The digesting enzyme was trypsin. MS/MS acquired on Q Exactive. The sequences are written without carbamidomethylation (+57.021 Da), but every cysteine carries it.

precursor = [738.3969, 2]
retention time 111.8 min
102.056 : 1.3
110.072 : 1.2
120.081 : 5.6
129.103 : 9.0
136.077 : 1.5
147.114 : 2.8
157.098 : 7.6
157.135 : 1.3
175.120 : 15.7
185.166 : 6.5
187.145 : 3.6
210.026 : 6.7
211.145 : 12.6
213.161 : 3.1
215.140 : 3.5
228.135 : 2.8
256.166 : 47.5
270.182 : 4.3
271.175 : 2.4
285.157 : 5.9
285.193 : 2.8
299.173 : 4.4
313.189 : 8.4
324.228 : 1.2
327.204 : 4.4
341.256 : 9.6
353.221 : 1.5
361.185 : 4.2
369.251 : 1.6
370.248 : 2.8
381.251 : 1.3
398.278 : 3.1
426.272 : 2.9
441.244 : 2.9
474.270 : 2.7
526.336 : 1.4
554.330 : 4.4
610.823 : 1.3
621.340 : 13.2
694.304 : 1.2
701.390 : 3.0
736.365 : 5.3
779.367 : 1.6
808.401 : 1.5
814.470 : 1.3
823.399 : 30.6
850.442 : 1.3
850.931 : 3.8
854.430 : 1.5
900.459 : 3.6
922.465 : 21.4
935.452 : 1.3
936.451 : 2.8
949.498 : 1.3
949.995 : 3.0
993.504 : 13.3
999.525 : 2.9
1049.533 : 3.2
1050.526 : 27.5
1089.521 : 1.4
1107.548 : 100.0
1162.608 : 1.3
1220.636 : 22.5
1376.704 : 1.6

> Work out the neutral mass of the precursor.
In daltons, 1474.779, from (m/z − 1.00728) × 2.

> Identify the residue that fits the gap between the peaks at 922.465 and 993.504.
A difference of 71.039 is observed; it matches alanine (A), residue mass 71.037.

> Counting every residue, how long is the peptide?
15 residues long.

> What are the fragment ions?
175.12: y1 +R, 361.19: y3 +AD, 474.27: y4 +I, 621.34: y5 +F, 736.37: y6 +D, 823.40: y7 +S, 922.47: y8 +V, 993.50: y9 +A, 1050.53: y10 +G, 1107.55: y11 +G, 1220.64: y12 +I, 610.82: y12 2+, 157.10: b2 +VG, 256.17: b3 +V, 369.25: b4 +I, 426.27: b5 +G, 554.33: b7 +GA, 129.10: a2, 341.26: a4, 398.28: a5, 526.34: a7, 185.17: internal VI-CO, 213.16: internal VI, 228.14: internal IGG, 270.18: internal GVI, 285.16: internal GGAV, 299.17: internal IGGA, 327.20: internal GVIG, 120.08: imm. F

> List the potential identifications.
1) VGVIGGAVSDFIADR - confident

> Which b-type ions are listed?
b2, b3, b4, b5 and b7.

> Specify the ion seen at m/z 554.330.
Ion b7 is the peak at m/z 554.330: the first 7 residues (VGVIGGA), charge 1+.

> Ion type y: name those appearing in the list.
y1, y3, y4, y5, y6, y7, y8, y9, y10, y11 and y12.

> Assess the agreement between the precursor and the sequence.
Theory gives m/z 738.3963; the error is then +0.8 ppm.